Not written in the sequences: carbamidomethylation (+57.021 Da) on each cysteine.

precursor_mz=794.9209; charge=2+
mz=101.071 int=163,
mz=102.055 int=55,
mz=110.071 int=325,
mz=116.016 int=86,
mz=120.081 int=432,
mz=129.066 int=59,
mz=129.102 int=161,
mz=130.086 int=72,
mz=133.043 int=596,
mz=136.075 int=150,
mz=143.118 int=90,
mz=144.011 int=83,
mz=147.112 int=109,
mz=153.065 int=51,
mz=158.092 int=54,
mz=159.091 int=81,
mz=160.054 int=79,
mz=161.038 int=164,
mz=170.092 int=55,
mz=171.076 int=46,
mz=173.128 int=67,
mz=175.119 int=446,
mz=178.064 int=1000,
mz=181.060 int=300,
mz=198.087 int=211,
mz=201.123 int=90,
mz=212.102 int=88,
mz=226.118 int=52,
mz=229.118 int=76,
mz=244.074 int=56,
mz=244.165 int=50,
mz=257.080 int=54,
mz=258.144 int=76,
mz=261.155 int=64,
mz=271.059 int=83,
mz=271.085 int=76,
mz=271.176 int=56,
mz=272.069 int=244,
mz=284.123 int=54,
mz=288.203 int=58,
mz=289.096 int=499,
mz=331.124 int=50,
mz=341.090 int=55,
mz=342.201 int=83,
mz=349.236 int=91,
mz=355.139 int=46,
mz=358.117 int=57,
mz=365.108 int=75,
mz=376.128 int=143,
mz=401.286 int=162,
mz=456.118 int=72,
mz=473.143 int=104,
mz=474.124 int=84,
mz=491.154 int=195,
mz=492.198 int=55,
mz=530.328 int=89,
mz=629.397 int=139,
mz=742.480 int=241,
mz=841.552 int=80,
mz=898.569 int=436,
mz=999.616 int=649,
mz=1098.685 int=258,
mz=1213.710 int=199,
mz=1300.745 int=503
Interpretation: CQSDVTGVIVELLR
Conf.: very strong, 99%
PTMs: only the fixed ones | Molecular formula: C67H117N19O23S | Explained intensity: 58% | Backbone bonds with an ion: 12 of 13 | From protein: Alpha-1-B glycoprotein like 1 (A1bgl1, F1LYQ4) | Protein positions: 398-411 | Taxon: Rattus norvegicus | Order not shown by the fragments: C1-Q2
Annotation:
mz=101.071 int=163 <imm. Q>,
mz=102.055 int=55 <imm. E>,
mz=110.071 int=325 <?>,
mz=116.016 int=86 <?>,
mz=120.081 int=432 <?>,
mz=129.066 int=59 <?>,
mz=129.102 int=161 <?>,
mz=130.086 int=72 <?>,
mz=133.043 int=596 <a1>,
mz=136.075 int=150 <?>,
mz=143.118 int=90 <?>,
mz=144.011 int=83 <?>,
mz=147.112 int=109 <?>,
mz=153.065 int=51 <?>,
mz=158.092 int=54 <y1-NH3>,
mz=159.091 int=81 <?>,
mz=160.054 int=79 <?>,
mz=161.038 int=164 <?>,
mz=170.092 int=55 <?>,
mz=171.076 int=46 <?>,
mz=173.128 int=67 <int VT-CO>,
mz=175.119 int=446 <y1>,
mz=178.064 int=1000 <?>,
mz=181.060 int=300 <?>,
mz=198.087 int=211 <?>,
mz=201.123 int=90 <int VT>,
mz=212.102 int=88 <?>,
mz=226.118 int=52 <?>,
mz=229.118 int=76 <int VE>,
mz=244.074 int=56 <?>,
mz=244.165 int=50 <?>,
mz=257.080 int=54 <?>,
mz=258.144 int=76 <int VTG>,
mz=261.155 int=64 <?>,
mz=271.059 int=83 <?>,
mz=271.085 int=76 <b2-H2O>,
mz=271.176 int=56 <y2-NH3>,
mz=272.069 int=244 <b2-NH3>,
mz=284.123 int=54 <?>,
mz=288.203 int=58 <y2>,
mz=289.096 int=499 <b2>,
mz=331.124 int=50 <int QSD>,
mz=341.090 int=55 <?>,
mz=342.201 int=83 <int IVE>,
mz=349.236 int=91 <?>,
mz=355.139 int=46 <?>,
mz=358.117 int=57 <b3-H2O>,
mz=365.108 int=75 <?>,
mz=376.128 int=143 <b3>,
mz=401.286 int=162 <y3>,
mz=456.118 int=72 <?>,
mz=473.143 int=104 <b4-H2O>,
mz=474.124 int=84 <b4-NH3>,
mz=491.154 int=195 <b4>,
mz=492.198 int=55 <?>,
mz=530.328 int=89 <y4>,
mz=629.397 int=139 <y5>,
mz=742.480 int=241 <y6>,
mz=841.552 int=80 <y7>,
mz=898.569 int=436 <y8>,
mz=999.616 int=649 <y9>,
mz=1098.685 int=258 <y10>,
mz=1213.710 int=199 <y11>,
mz=1300.745 int=503 <y12>

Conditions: The sample material stems from Rattus norvegicus. Sample conditions: method: nanoLC-MS/MS, data-dependent acquisition, label-free. For digestion, trypsin was used.